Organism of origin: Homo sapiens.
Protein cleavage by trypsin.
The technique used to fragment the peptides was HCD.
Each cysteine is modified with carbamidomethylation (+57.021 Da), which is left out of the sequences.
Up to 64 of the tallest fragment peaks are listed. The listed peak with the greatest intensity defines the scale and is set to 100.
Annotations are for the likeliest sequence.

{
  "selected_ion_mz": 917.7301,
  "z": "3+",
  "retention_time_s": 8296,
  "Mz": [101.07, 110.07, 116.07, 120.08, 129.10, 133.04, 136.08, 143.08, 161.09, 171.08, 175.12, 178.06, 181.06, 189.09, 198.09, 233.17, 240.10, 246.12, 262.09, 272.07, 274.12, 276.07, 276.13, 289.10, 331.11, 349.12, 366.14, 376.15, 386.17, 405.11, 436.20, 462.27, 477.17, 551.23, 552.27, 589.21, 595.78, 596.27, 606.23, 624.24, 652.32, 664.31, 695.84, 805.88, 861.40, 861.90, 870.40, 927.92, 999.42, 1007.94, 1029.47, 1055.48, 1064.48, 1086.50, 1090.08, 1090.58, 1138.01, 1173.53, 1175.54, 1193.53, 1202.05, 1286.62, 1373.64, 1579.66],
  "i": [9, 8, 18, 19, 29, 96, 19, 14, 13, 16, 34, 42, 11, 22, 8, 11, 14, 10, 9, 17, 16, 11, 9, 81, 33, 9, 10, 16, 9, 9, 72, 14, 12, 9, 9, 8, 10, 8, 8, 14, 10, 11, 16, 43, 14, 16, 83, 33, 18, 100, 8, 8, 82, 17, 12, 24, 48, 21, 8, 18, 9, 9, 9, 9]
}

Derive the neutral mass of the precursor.
2750.168 Da, where the mass equals 3 times (m/z − 1.00728).

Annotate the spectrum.
175.12	y1
551.23	y4
664.31	y5
552.27	y9^2
595.78	y10^2
652.32	y11^2
695.84	y12^2
805.88	y14^2
870.40	y15^2
927.92	y16^2
1007.94	y17^2
1064.48	y18^2
1138.01	y19^2
1202.05	y20^2
189.09	b2
349.12	b3
477.17	b4
624.24	b5
1029.47	y8-NH3
1086.50	y9-NH3
1173.53	y10-NH3
1286.62	y11-NH3
1373.64	y12-NH3
861.40	y15-H2O^2
861.90	y15-NH3^2
999.42	y17-NH3^2
1055.48	y18-H2O^2
1193.53	y20-NH3^2
171.08	b2-H2O
331.11	b3-H2O
606.23	b5-H2O
161.09	a2
262.09	int(TC)
276.07	int(CD)
276.13	int(QF)
289.10	int(CQ)
405.11	int(CDE)
101.07	imm(Q)
120.08	imm(F)
133.04	imm(C(cam))
136.08	imm(Y)

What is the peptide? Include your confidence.
STCQFICDEGYSLSGPERLDCTR, 99%

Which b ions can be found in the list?
b2, b3, b4 and b5.

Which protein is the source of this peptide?
P-selectin (SELP, P16109), residues 534 to 556.